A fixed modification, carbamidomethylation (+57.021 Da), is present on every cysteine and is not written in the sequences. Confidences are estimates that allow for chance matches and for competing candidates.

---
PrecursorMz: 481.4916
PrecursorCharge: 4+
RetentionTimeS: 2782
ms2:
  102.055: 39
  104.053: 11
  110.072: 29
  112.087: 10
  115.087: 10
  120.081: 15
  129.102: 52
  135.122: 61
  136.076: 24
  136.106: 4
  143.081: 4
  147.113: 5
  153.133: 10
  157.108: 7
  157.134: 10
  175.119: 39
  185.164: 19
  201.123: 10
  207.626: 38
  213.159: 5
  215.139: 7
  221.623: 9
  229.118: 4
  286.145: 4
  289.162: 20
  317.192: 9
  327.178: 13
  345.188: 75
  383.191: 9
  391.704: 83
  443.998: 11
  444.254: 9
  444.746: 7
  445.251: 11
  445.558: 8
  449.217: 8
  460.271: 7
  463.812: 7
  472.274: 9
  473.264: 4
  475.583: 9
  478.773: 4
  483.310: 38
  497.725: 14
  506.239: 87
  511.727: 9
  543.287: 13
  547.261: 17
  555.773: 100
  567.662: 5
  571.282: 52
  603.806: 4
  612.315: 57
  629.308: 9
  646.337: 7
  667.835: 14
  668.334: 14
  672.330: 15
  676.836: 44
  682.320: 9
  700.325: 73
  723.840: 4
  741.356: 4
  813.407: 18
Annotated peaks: y1 +R 175.119; y2 +N 289.162; y6++ 391.704; y7++ +D 449.217; y8++ +N 506.239; y9++ +V 555.773; y10++ +L 612.315; y11++ +E 676.836; y12++ +E 741.356; b3 +RTS 345.188; b4++ +P 221.623; b5 +E 571.282; b5++ 286.145; b6 +E 700.325; b7 +L 813.407; y1-H2O 157.108; y6-NH3++ 383.191; y8-NH3++ 497.725; y9-NH3++ 547.261; y10-NH3++ 603.806; y11-H2O++ 667.835; b3-H2O 327.178; b6-H2O 682.320; a3 317.192; a5 543.287; a6 672.330; LV-CO internal 185.164; LV internal 213.159; imm(E) 102.055; imm(H) 110.072; imm(R-NH3) 112.087; y11-H2O++ isotope 668.334
Matches:
1. RTSPEELVNDHARENR, probability 99%
Chemical formula: C77H127N29O29; Calculated monoisotopic mass: 1921.9354 Da; Precursor error: +1.0 ppm; Matched intensity: 68%; Species: Homo sapiens; Residues the ladder does not order: R1-S3, H11-E14

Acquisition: The sample under study is from Homo sapiens. Q-Exactive Plus LC-MS/MS proteomics of cell lysate; S1-S4 are fractions or sample sets, with 'Neg' and 'Pos' probably denoting set labels. Proteins were proteolysed with trypsin. Fragmentation was carried out by HCD.